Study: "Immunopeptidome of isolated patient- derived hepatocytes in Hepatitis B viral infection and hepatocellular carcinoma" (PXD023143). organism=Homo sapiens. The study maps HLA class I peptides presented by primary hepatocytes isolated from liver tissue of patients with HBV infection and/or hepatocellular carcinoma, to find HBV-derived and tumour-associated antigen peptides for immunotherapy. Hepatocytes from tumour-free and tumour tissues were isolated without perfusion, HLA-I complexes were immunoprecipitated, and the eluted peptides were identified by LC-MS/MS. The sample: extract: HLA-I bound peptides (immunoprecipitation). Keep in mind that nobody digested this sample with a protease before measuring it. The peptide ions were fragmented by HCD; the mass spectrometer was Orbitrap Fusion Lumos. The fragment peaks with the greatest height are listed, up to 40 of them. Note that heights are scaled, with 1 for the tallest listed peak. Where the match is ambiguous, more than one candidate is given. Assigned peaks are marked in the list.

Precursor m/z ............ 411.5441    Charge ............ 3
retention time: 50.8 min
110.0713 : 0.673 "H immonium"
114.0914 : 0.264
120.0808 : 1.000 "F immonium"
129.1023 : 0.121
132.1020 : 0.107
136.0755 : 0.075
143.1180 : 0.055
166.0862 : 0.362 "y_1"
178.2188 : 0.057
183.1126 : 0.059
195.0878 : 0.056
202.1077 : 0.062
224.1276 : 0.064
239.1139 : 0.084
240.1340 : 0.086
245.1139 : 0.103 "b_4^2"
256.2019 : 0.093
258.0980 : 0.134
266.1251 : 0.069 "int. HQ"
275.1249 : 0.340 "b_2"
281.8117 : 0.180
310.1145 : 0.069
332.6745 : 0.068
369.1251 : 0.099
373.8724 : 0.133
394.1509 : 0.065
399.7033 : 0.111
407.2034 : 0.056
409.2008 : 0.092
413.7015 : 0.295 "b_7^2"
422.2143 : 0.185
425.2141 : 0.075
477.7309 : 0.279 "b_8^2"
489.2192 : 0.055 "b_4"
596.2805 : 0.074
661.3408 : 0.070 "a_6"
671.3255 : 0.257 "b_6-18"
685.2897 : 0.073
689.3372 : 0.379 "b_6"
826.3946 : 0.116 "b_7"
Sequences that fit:
  HHVDSLHQLF	high
Mods: none
Formula: C56H81N17O15
Mass error: +0.5 ppm
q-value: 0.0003
Taxon: Homo sapiens